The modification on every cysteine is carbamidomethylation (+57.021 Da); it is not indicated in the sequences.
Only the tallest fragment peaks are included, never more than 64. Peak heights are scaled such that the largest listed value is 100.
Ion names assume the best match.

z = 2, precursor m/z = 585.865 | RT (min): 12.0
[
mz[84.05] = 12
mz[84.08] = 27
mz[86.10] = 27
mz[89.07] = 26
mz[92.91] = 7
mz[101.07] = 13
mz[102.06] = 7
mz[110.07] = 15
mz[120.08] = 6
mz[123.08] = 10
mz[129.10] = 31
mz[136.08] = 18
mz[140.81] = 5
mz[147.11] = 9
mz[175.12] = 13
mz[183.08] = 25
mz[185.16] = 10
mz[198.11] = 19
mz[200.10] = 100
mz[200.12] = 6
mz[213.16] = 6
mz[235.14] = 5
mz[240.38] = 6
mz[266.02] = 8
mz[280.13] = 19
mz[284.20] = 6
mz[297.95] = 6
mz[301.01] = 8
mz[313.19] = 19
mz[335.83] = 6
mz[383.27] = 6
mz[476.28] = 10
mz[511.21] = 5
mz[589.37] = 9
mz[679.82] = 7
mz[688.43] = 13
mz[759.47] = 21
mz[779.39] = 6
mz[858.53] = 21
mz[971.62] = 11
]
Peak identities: 200.10 [b(2)], 129.10 [y(1)-H2O], 84.08 [K-NH3 immonium], 86.10 [L/I immonium], 183.08 [b(2)-NH3], 759.47 [y(7)], 858.53 [y(8)], 313.19 [b(3)], 101.07 [Q immonium], 688.43 [y(6)], 84.05 [Q-NH3 immonium], 971.62 [y(9)], 476.28 [y(4)], 185.16 [internal IV-CO], 589.37 [y(5)], 147.11 [y(1)], 284.20 [internal IVA], 213.16 [internal IV], 383.27 [internal IVAV]
Possible sequences:
1. AQIVAVISNKK (0.99)
Formula: C52H95N15O15
Intensity explained: 64%
Bonds covered: 7 of 10
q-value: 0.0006
Protein match: Phosphoribosylglycinamide formyltransferase (purN, A0A0K2G999)

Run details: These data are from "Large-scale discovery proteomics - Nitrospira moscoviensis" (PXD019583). Sample: Nitrospira moscoviensis. Recorded for this sample: strain: M-1; genome: NZ_CP011801.1; material: cells; medium: NOB mineral salts medium with nitrite; setting: membrane bioreactor, steady state; extract: membrane protein fraction (DDM solubilised). Digest: trypsin. MS instrument: Q Exactive.